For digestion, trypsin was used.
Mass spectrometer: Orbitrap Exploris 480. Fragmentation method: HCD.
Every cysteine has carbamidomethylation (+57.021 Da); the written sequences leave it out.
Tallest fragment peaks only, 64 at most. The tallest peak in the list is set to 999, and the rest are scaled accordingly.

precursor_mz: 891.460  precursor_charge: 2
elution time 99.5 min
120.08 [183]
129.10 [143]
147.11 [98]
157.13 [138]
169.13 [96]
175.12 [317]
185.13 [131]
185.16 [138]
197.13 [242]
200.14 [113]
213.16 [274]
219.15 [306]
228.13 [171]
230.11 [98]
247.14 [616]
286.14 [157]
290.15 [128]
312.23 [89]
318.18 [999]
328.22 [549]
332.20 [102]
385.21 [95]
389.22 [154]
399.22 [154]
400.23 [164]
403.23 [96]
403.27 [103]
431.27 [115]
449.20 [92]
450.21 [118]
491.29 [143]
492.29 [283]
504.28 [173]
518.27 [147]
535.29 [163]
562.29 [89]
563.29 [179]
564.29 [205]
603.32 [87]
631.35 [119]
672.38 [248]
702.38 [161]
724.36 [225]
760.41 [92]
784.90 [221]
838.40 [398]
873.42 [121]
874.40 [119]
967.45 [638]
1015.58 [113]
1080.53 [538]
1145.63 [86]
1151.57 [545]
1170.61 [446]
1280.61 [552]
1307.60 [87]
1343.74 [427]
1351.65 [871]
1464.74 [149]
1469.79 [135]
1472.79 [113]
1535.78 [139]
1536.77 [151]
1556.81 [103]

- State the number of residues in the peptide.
  16 residues in total.

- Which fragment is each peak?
  y1 175.12
y2 290.15
y3 403.23
y4 504.28
y6 724.36
y7 838.40
y8 967.45
y9 1080.53
y10 1151.57
y11 1280.61
y12 1351.65
y13 1464.74
y14 1535.78
b2 247.14
b3 318.18
b4 431.27
b7 702.38
a2 219.15
internal AI-CO 157.13
internal AI 185.13
internal FAI 332.20
internal AIAE 385.21
F immonium 120.08
y14 13C 1536.77

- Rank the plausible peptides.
  1. VFAIAEALENGYTIDR (99%)

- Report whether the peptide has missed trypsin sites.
  None present.

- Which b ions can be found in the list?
  b2, b3, b4 and b7.

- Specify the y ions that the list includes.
  y1, y2, y3, y4, y6, y7, y8, y9, y10, y11, y12, y13 and y14.